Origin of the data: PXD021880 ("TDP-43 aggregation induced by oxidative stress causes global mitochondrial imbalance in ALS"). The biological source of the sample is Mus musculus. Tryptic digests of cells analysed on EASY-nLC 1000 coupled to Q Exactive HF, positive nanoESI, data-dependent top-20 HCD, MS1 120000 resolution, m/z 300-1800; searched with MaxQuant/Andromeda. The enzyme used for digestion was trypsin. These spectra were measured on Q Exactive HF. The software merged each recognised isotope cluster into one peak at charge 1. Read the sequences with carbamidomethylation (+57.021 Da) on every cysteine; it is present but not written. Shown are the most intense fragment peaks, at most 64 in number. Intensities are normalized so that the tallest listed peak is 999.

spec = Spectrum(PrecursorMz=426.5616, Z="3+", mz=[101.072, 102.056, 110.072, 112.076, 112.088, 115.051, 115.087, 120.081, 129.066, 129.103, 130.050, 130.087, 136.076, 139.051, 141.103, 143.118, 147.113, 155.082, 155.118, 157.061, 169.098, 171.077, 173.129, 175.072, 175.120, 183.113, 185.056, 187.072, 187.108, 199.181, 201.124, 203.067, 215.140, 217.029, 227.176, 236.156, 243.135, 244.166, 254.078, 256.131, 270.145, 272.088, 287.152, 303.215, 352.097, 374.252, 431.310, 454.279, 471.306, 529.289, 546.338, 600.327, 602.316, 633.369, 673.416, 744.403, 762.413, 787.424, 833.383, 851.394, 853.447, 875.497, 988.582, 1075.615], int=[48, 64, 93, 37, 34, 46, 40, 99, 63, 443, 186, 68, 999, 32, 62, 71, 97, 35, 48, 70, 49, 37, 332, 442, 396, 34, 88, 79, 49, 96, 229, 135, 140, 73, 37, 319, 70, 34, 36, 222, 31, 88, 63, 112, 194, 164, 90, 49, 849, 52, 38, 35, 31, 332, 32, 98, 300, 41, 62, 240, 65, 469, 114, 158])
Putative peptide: DSSLLESDKKR
Assignment confidence: 0.99
Modified residues: none; Theoretical neutral mass: 1276.6623 Da; Share of listed intensity explained: 32%; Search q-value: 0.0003; Order not fixed by the main ion series: D1-S2
Labelled peaks: imm. E at 102.056, imm. R-NH3 at 112.088, a(2) at 175.072, y(1) at 175.120, b(2)-H2O at 185.056, b(2) at 203.067, b(3)-H2O at 272.088, y(2) at 303.215, y(3) at 431.310, y(4) at 546.338, y(5) at 633.369, y(6)-H2O at 744.403, y(6) at 762.413, y(7) at 875.497, y(8) at 988.582, y(9) at 1075.615